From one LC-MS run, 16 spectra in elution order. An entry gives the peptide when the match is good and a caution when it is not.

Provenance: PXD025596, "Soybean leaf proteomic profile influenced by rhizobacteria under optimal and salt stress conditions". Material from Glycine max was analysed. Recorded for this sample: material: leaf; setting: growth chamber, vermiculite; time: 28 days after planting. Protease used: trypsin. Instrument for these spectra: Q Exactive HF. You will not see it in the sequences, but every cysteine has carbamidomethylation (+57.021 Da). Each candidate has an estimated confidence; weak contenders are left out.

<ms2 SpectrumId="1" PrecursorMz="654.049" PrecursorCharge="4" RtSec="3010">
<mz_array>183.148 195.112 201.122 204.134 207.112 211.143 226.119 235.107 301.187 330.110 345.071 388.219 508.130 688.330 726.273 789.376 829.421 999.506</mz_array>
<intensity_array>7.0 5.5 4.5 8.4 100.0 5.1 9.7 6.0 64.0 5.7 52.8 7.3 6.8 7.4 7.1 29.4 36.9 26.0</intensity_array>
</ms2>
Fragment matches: 204.134 y_2; 301.187 y_3; 388.219 y_4; 688.330 y_8; 789.376 y_9; 999.506 y_11; 235.107 b_2; 207.112 a_2; 183.148 internal PL-CO; 211.143 internal PL; 226.119 internal PQ
Assignment: SFSHRDDDEDGKPQPLTGDGASPGK
Posterior probability: 90%
Share of listed intensity explained: 69% | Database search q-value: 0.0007 | Source protein: RRM domain-containing protein (LOC100814490, I1N727) | Location: 21-45 | Measured neutral mass: 2612.167 Da

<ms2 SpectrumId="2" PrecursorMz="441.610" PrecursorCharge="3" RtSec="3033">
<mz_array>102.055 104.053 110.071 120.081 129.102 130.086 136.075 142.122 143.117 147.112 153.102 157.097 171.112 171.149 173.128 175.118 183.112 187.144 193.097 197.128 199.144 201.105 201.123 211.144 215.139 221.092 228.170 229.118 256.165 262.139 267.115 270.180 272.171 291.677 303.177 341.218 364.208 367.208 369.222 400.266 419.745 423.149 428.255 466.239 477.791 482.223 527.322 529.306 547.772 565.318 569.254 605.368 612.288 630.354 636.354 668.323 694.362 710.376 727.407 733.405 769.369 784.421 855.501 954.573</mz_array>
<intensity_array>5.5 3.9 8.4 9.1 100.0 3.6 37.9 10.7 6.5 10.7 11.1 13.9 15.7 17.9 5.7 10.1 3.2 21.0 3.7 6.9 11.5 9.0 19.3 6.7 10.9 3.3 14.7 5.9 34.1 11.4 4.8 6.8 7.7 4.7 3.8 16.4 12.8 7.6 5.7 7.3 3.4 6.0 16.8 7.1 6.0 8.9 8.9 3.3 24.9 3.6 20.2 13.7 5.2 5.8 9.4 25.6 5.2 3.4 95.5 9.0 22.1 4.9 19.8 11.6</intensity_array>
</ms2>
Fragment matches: 175.118 y_1; 272.171 y_2; 400.266 y_3; 529.306 y_4; 630.354 y_5; 727.407 y_6; 364.208 y_6 2+; 855.501 y_7; 428.255 y_7 2+; 954.573 y_8; 477.791 y_8 2+; 527.322 y_9 2+; 605.368 y_11 2+; 171.112 b_2; 270.180 b_3; 710.376 y_6-NH3; 419.745 y_7-NH3 2+; 153.102 b_2-H2O; 143.117 a_2; 256.165 internal GVV; 102.055 Imm-E
Assignment: LGVVVKPTEKPR
Posterior probability: 99%
Share of listed intensity explained: 36% | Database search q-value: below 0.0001 | Source protein: 30S ribosomal protein 3, chloroplastic (LOC100306266, C6SYP6) | Location: 67-78 | Measured neutral mass: 1321.808 Da

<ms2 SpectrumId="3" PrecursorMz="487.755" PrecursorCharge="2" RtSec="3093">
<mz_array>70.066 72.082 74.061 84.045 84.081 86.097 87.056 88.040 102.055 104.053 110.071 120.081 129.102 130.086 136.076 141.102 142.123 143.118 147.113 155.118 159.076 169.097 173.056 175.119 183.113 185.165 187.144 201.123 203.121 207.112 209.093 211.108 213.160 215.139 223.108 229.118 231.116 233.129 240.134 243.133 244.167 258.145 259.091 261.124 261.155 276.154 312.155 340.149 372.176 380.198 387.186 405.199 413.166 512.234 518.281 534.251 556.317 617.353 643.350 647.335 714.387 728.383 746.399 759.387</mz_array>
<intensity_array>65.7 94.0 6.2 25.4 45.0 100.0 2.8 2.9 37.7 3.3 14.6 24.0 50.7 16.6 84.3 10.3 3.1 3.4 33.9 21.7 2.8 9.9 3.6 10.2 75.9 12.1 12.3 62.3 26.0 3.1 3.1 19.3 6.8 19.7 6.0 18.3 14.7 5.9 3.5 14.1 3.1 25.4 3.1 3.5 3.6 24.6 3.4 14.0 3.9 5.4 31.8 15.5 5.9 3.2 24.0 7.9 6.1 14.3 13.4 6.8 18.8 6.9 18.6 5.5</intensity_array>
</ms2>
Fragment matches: 147.113 y_1; 276.154 y_2; 405.199 y_3; 518.281 y_4; 617.353 y_5; 746.399 y_6; 229.118 b_2; 129.102 y_1-H2O; 130.086 y_1-NH3; 258.145 y_2-H2O; 387.186 y_3-H2O; 728.383 y_6-H2O; 211.108 b_2-H2O; 340.149 b_3-H2O; 102.055 a_1; 201.123 a_2; 185.165 internal VI-CO; 213.160 internal VI; 215.139 internal IE-CO; 243.133 internal IE; 259.091 internal EE; 372.176 internal IEE; 72.082 Imm-V; 84.045 Imm-E-H2O; 84.081 Imm-K-NH3; 86.097 Imm-L/I
Assignment: EVEVIEEK
Posterior probability: 99%
Share of listed intensity explained: 59% | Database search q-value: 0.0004 | Source protein: CRAL-TRIO domain-containing protein (LOC100794623, I1LNP0) | Location: 221-228 | Measured neutral mass: 973.495 Da

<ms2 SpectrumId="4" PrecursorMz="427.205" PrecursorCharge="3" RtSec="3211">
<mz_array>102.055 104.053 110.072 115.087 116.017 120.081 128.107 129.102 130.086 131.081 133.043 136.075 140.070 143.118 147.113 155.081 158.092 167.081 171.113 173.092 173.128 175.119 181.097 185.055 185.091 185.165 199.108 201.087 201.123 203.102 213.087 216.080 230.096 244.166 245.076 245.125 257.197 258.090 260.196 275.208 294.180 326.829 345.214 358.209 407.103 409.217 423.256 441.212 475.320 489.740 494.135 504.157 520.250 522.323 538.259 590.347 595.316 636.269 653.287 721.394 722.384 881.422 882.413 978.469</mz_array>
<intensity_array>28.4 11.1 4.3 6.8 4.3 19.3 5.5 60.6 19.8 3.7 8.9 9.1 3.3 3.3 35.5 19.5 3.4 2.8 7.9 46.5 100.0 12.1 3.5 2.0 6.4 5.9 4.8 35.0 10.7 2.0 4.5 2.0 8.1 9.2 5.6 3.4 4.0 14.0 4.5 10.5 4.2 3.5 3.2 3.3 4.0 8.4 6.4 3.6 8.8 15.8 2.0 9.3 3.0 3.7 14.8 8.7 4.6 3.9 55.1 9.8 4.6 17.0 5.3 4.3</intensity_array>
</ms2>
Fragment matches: 147.113 y_1; 275.208 y_2; 475.320 y_4; 590.347 y_5; 721.394 y_6; 881.422 y_7; 441.212 y_7 2+; 978.469 y_8; 489.740 y_8 2+; 326.829 y_8 3+; 201.087 b_2; 129.102 y_1-H2O; 130.086 y_1-NH3; 257.197 y_2-H2O; 173.092 a_2; 407.103 internal CMD; 494.135 internal CMDS; 504.157 internal PCMD; 102.055 Imm-E; 104.053 Imm-M; 133.043 Imm-C(cam)
Assignment: AETPCMDSLKK
Posterior probability: 99%
Share of listed intensity explained: 46% | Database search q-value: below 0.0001 | Measured neutral mass: 1278.593 Da

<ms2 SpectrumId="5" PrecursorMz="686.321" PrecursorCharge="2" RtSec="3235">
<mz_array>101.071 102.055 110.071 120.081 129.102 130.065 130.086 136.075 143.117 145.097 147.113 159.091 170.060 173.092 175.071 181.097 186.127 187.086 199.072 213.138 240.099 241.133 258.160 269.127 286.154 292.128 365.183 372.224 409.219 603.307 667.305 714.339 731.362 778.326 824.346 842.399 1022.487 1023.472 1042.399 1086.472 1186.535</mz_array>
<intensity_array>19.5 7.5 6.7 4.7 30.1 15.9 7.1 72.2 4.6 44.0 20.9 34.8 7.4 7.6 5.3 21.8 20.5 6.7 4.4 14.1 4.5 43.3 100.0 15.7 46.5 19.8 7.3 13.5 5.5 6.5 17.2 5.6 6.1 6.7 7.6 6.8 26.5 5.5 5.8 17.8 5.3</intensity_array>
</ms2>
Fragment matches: 147.113 y_1; 365.183 y_3; 667.305 y_7; 1086.472 y_10; 286.154 b_2; 129.102 y_1-H2O; 130.086 y_1-NH3; 372.224 y_4-CH4SO; 603.307 y_7-CH4SO; 731.362 y_8-CH4SO; 1022.487 y_10-CH4SO; 258.160 a_2; 175.071 internal SS; 292.128 internal YQ; 101.071 Imm-Q; 136.075 Imm-Y; 159.091 Imm-W
Assignment: WVYQQGSSAM[Oxidation]AK
Posterior probability: 90%
Share of listed intensity explained: 62% | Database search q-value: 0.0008 | Measured neutral mass: 1370.627 Da

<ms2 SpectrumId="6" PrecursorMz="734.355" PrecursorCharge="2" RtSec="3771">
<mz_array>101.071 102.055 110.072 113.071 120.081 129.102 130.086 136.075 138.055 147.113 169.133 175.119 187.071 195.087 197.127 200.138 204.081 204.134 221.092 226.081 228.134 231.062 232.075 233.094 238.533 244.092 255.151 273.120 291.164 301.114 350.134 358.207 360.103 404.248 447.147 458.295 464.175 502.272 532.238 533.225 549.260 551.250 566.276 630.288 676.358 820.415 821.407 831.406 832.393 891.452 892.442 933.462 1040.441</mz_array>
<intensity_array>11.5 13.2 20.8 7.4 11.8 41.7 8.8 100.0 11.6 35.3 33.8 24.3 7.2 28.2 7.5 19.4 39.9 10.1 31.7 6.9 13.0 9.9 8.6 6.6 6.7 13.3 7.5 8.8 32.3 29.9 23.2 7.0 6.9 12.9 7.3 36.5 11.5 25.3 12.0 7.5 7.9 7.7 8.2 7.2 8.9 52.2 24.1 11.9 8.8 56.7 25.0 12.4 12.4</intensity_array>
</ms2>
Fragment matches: 147.113 y_1; 204.134 y_2; 291.164 y_3; 404.248 y_4; 676.358 y_7; 820.415 y_9; 891.452 y_10; 221.092 b_2; 350.134 b_3; 464.175 b_4; 129.102 y_1-H2O; 130.086 y_1-NH3; 447.147 b_4-NH3; 630.288 b_6-H2O; 273.120 internal TGN; 301.114 internal GEN; 102.055 Imm-E; 136.075 Imm-Y
Assignment: YGENLAGSTGNLSGK
Posterior probability: 99%
Share of listed intensity explained: 49% | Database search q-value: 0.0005 | Measured neutral mass: 1466.695 Da

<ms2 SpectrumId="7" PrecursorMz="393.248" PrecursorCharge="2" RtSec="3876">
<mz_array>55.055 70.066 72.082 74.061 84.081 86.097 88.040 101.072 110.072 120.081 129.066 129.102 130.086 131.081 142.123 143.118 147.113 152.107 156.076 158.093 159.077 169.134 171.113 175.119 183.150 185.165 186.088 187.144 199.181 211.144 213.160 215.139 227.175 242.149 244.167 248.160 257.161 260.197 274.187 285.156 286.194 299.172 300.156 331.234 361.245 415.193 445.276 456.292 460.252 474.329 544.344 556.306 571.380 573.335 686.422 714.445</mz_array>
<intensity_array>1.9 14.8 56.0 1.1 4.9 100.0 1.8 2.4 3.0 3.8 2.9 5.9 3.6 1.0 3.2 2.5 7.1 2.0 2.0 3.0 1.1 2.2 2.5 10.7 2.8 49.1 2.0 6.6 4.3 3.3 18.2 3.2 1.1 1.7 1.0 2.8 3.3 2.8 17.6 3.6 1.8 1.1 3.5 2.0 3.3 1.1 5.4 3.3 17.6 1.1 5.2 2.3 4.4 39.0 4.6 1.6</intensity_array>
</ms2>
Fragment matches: 175.119 y_1; 274.187 y_2; 460.252 y_4; 573.335 y_5; 686.422 y_6; 213.160 b_2; 158.093 y_1-NH3; 257.161 y_2-NH3; 556.306 y_5-NH3; 185.165 a_2; 143.118 internal LG-CO; 171.113 internal LG; 199.181 internal LL-CO; 227.175 internal LL; 300.156 internal LGE; 72.082 Imm-V; 86.097 Imm-L/I
Assignment: VLLGEVR
Posterior probability: 95%
Share of listed intensity explained: 73% | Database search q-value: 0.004 | Measured neutral mass: 784.481 Da

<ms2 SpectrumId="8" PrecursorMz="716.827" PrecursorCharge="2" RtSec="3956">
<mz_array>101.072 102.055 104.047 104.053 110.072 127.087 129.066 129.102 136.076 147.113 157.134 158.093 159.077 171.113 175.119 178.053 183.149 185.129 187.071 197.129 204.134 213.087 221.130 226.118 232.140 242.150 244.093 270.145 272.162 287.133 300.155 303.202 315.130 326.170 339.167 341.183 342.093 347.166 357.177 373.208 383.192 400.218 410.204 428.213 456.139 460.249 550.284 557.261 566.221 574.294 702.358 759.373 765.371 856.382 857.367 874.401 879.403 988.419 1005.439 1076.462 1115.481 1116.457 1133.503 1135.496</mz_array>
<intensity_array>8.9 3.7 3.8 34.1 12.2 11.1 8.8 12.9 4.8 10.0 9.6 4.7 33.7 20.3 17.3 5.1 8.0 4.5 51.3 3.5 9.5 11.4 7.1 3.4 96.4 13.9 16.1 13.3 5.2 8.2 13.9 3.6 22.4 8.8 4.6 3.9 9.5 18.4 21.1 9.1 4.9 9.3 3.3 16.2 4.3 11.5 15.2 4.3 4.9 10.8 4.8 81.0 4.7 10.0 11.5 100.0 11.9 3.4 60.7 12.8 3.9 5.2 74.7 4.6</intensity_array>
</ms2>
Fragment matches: 175.119 y_1; 232.140 y_2; 347.166 y_3; 460.249 y_4; 874.401 y_8; 1005.439 y_9; 1133.503 y_11; 187.071 b_2; 300.155 b_3; 357.177 b_4; 428.213 b_5; 158.093 y_1-NH3; 557.261 y_5-H2O; 856.382 y_8-H2O; 857.367 y_8-NH3; 988.419 y_9-NH3; 1115.481 y_11-H2O; 339.167 b_4-H2O; 410.204 b_5-H2O; 159.077 a_2; 272.162 a_3; 400.218 a_5; 129.066 internal GA; 157.134 internal AI-CO; 171.113 internal IG; 185.129 internal AI; 242.150 internal AIG; 244.093 internal QD; 101.072 Imm-Q; 104.053 Imm-M
Assignment: DAIGAMNGQDLDGR
Posterior probability: 65%
Other candidates: DAIAGMNGQDLDGR (confidence 5%)
The order of two neighbouring residues is in doubt.
Measured neutral mass: 1431.639 Da

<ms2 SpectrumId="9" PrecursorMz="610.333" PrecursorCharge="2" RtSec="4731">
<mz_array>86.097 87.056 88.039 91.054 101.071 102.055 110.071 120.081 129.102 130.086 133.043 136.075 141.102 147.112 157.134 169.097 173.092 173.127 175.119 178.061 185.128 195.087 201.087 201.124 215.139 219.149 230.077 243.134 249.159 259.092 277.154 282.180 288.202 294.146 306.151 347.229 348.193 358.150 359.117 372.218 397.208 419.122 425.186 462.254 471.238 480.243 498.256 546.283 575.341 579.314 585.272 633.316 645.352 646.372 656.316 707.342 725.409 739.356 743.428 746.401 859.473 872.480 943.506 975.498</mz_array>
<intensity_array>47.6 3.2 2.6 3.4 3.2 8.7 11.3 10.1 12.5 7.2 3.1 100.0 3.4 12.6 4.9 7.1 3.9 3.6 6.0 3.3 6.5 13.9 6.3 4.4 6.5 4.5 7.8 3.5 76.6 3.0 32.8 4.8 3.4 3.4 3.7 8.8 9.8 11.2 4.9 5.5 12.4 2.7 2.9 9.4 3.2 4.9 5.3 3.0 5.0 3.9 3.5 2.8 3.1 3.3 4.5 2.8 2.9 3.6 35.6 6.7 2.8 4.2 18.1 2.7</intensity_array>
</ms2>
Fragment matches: 147.112 y_1; 347.229 y_3; 462.254 y_4; 575.341 y_5; 646.372 y_6; 743.428 y_7; 372.218 y_7 2+; 943.506 y_9; 277.154 b_2; 348.193 b_3; 129.102 y_1-H2O; 130.086 y_1-NH3; 249.159 a_2; 141.102 internal PA-CO; 157.134 internal LA-CO; 169.097 internal PA; 173.092 internal AE-CO; 173.127 internal TV-CO; 185.128 internal LA; 201.087 internal AE; 201.124 internal TV; 282.180 internal PAL; 397.208 internal PALD; 498.256 internal PALDT; 86.097 Imm-L/I; 88.039 Imm-D; 102.055 Imm-E; 136.075 Imm-Y
Assignment: YLAEPALDTVK
Posterior probability: 99%
Share of listed intensity explained: 73% | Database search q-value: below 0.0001 | Measured neutral mass: 1218.651 Da
Looks chimeric with: GHYLNATAGTCEEMM[Oxidation]K, charge 3, m/z 610.26; its peaks: 195.087 b_2; 294.146 y_2; 358.150 b_3; 425.186 y_3; 471.238 b_4; 656.316 b_6

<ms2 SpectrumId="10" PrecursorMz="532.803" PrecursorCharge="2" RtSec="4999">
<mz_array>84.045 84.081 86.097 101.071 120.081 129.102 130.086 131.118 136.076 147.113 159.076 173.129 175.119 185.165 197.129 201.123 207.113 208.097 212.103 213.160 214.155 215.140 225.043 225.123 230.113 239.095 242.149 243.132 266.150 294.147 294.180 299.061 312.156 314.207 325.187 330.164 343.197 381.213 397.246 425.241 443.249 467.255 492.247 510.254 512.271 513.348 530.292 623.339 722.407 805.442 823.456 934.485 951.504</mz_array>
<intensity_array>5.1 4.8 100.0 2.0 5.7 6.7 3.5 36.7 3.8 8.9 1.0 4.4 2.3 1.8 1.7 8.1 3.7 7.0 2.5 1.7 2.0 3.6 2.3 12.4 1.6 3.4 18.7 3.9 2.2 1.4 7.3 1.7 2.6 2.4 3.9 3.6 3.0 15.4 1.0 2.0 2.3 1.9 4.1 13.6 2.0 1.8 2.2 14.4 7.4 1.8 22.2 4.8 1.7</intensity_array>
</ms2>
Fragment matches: 147.113 y_1; 294.180 y_2; 381.213 y_3; 510.254 y_4; 623.339 y_5; 722.407 y_6; 823.456 y_7; 951.504 y_8; 242.149 b_2; 343.197 b_3; 129.102 y_1-H2O; 130.086 y_1-NH3; 492.247 y_4-H2O; 805.442 y_7-H2O; 934.485 y_8-NH3; 467.255 y_8-H2O 2+; 225.123 b_2-NH3; 325.187 b_3-H2O; 425.241 b_4-NH3; 214.155 a_2; 173.129 internal TV-CO; 185.165 internal VI-CO; 201.123 internal TV; 212.103 internal QT-H2O; 213.160 internal VI; 215.140 internal IE-CO; 230.113 internal QT; 243.132 internal IE; 312.156 internal IES-H2O; 314.207 internal TVI; 330.164 internal IES; 443.249 internal TVIE; 84.045 Imm-E-H2O; 84.081 Imm-K-NH3; 86.097 Imm-L/I; 101.071 Imm-Q; 120.081 Imm-F
Assignment: LQTVIESFK
Posterior probability: 99%
Share of listed intensity explained: 81% | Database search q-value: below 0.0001 | Measured neutral mass: 1063.591 Da

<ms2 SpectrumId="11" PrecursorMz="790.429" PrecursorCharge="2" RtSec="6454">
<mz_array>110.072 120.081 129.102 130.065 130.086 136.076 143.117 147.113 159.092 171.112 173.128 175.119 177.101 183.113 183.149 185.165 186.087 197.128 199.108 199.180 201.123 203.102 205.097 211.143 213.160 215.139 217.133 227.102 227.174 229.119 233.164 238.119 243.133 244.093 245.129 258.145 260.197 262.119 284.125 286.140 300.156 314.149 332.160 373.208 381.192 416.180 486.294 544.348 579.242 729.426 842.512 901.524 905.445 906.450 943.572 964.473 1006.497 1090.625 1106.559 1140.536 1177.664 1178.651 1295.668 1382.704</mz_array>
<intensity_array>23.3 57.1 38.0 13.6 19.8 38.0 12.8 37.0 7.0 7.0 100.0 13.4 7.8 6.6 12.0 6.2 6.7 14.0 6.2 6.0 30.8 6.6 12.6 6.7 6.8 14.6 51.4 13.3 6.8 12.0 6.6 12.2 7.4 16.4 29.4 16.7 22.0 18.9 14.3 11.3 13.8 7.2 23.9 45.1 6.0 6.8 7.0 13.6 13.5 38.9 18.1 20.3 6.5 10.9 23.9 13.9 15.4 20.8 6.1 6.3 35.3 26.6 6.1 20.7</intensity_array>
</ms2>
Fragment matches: 147.113 y_1; 260.197 y_2; 544.348 y_5; 729.426 y_7; 842.512 y_8; 943.572 y_9; 1090.625 y_10; 1177.664 y_11; 129.102 y_1-H2O; 130.086 y_1-NH3; 238.119 b_3-H2O; 314.149 internal PFS-H2O; 332.160 internal PFS; 120.081 Imm-F
Assignment: GTPFSFTLGQGQVIK
Posterior probability: 99%
Share of listed intensity explained: 32% | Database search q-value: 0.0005 | Measured neutral mass: 1578.843 Da

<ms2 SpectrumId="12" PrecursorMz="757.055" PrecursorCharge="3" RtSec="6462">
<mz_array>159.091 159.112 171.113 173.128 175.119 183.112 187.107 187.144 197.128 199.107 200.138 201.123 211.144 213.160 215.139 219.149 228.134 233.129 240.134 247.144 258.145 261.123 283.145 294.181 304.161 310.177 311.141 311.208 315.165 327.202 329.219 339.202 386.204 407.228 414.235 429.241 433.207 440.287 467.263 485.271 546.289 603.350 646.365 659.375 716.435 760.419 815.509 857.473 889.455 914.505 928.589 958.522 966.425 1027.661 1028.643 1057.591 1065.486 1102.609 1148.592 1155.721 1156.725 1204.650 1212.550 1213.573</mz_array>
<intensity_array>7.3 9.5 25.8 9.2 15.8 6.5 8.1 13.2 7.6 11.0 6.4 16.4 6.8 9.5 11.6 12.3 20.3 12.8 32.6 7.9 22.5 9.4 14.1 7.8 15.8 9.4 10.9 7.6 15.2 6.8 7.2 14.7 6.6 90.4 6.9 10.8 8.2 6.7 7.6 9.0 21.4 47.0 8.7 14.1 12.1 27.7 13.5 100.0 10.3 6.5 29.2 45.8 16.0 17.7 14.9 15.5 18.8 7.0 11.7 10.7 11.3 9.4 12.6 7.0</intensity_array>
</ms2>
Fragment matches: 175.119 y_1; 304.161 y_2; 433.207 y_3; 546.289 y_4; 659.375 y_5; 760.419 y_6; 857.473 y_7; 429.241 y_7 2+; 958.522 y_8; 1057.591 y_9; 1204.650 y_10; 966.425 b_8; 1065.486 b_9; 1212.550 b_10
Assignment: MKEEYVEGVFVTPTIIEER
Posterior probability: 99%
Share of listed intensity explained: 32% | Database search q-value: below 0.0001 | Measured neutral mass: 2268.143 Da

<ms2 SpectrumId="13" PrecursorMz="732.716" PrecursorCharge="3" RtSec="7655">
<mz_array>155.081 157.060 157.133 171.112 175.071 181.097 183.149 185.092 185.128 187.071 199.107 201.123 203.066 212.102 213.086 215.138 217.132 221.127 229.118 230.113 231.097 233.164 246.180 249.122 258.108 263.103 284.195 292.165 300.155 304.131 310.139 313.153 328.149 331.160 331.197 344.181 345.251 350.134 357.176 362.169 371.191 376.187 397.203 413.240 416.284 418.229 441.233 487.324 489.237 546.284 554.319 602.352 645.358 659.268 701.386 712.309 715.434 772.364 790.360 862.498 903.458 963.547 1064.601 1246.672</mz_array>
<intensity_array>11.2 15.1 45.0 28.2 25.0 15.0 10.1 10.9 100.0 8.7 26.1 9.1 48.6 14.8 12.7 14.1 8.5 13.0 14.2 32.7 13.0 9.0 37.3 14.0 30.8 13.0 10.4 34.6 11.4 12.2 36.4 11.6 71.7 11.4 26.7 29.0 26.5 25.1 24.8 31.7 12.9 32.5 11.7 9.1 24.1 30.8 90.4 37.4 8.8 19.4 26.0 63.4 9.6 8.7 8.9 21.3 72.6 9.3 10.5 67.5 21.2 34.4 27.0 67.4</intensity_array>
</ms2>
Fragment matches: 246.180 y_2; 345.251 y_3; 416.284 y_4; 487.324 y_5; 602.352 y_6; 715.434 y_7; 862.498 y_8; 963.547 y_9; 1064.601 y_10; 203.066 b_2; 350.134 b_3; 790.360 b_7; 903.458 b_8; 659.268 b_6-H2O; 772.364 b_7-H2O; 175.071 a_2; 258.108 internal DAA; 300.155 internal IDA; 310.139 internal PTE-H2O; 313.153 internal TQT-H2O; 328.149 internal PTE; 331.160 internal TQT; 344.181 internal TEL; 357.176 internal DAAV; 371.191 internal IDAA; 376.187 internal FID; 441.233 internal PTEL; 554.319 internal PTELI
Assignment: SDFPTELITQTTFIDAAVVK
Posterior probability: 90%
Share of listed intensity explained: 56% | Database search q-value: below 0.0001 | Source protein: Germin-like protein (GER10, C7S8C4) | Location: 184-203 | Measured neutral mass: 2195.126 Da

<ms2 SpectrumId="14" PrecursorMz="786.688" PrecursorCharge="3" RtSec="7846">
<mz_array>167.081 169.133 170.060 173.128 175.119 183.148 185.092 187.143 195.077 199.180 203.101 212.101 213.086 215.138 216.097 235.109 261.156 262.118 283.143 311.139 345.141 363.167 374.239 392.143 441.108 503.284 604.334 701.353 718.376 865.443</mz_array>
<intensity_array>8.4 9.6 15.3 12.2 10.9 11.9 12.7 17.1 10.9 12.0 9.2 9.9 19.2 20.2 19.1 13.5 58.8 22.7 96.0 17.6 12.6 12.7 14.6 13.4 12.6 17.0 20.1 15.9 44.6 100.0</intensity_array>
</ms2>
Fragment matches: 261.156 y_2; 374.239 y_3; 503.284 y_4; 604.334 y_5; 718.376 y_6; 865.443 y_7; 311.139 b_2; 701.353 y_6-NH3; 283.143 a_2; 185.092 internal TT-H2O; 187.143 internal TL-CO; 203.101 internal TT; 215.138 internal TL; 216.097 internal NT; 262.118 internal FN; 345.141 internal NTE; 363.167 internal FNT; 392.143 internal FDE
Assignment: FYTTDFDEMETLFNTEINK
Posterior probability: 90%
Share of listed intensity explained: 78% | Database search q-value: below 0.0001 | Measured neutral mass: 2357.042 Da

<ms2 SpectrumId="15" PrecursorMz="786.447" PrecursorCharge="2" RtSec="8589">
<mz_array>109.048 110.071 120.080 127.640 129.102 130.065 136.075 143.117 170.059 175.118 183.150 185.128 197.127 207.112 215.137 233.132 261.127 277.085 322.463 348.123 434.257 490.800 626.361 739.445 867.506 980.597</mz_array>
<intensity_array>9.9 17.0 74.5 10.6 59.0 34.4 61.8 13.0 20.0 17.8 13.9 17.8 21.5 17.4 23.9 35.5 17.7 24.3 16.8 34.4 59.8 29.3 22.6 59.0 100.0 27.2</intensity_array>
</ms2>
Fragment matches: 626.361 b_7; 739.445 b_8; 867.506 b_9; 434.257 b_9 2+; 980.597 b_10; 490.800 b_10 2+; 348.123 internal AEM[Oxidation]
Assignment: KGAALNAIQIAEM[Oxidation]LL
Posterior probability: 90%
Share of listed intensity explained: 40% | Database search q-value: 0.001 | Measured neutral mass: 1570.879 Da

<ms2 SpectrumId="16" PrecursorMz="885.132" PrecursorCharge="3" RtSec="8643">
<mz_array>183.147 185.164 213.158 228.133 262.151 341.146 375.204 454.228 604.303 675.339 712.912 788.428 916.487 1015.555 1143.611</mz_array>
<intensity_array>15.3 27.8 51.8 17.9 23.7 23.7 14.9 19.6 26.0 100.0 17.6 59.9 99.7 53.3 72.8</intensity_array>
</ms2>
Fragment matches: 262.151 y_2; 604.303 y_5; 675.339 y_6; 788.428 y_7; 916.487 y_8; 1015.555 y_9; 1143.611 y_10; 213.158 b_2; 185.164 a_2; 228.133 internal VQ; 341.146 internal PEN; 375.204 internal FVQ; 454.228 internal ENPL
Assignment: VILDGSPENPLEFVQVQIANVESR
Posterior probability: 90%
Share of listed intensity explained: 95% | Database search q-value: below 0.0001 | Source protein: D-3-phosphoglycerate dehydrogenase (LOC100819264, I1LEI9) | Location: 459-482 | Measured neutral mass: 2652.374 Da